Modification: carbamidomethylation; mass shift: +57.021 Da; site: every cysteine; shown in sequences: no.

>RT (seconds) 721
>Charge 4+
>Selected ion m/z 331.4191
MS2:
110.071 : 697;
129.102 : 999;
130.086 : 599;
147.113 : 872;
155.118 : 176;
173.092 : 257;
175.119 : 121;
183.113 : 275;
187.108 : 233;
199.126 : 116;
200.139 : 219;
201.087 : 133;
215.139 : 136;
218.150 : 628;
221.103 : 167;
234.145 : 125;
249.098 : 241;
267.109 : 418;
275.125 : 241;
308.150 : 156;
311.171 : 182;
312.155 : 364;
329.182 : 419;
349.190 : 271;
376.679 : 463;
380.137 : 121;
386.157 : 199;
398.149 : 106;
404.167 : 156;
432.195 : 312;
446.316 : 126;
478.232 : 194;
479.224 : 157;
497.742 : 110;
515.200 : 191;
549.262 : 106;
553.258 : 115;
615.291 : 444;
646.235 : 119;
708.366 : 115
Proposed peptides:
* KAEIEHHEMAK - very high, 99%
Modifications: none
Mass error: +1.8 ppm
Explained intensity: 85%
Bonds covered: 8 of 10
Organism: Homo sapiens
Fragment assignments: 110.071 = H immonium; 129.102 = y1-H2O+; 130.086 = y1-NH3+; 147.113 = y1+; 173.092 = AE-CO internal; 183.113 = b2-NH3+; 200.139 = b2+; 201.087 = AE internal; 218.150 = y2+; 249.098 = EH-H2O internal; 267.109 = EH internal; 275.125 = HH internal; 308.150 = y5++; 311.171 = b3-H2O+; 312.155 = b3-NH3+; 329.182 = b3+; 349.190 = y3+; 376.679 = y6++; 380.137 = HEM-H2O internal; 386.157 = EHH-H2O internal; 398.149 = HEM internal; 404.167 = EHH internal; 432.195 = y7-H2O++; 478.232 = y4+; 479.224 = b8-NH3++; 497.742 = y8++; 553.258 = b9++; 615.291 = y5+; 708.366 = b6+

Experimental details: Derived from Homo sapiens. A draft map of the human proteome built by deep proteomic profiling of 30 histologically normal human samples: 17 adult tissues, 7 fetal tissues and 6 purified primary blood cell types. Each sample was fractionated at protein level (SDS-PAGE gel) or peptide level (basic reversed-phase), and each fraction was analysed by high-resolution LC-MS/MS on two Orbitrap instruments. Experimental condition: clinical group: histologically normal; time: adult; material: CD8+ T cells; extract: basic reversed-phase peptide fractionation; method: basic reversed-phase fractionation, LTQ Orbitrap Elite; fraction: 14. Proteins were cut into peptides with trypsin. Fragmentation used: HCD.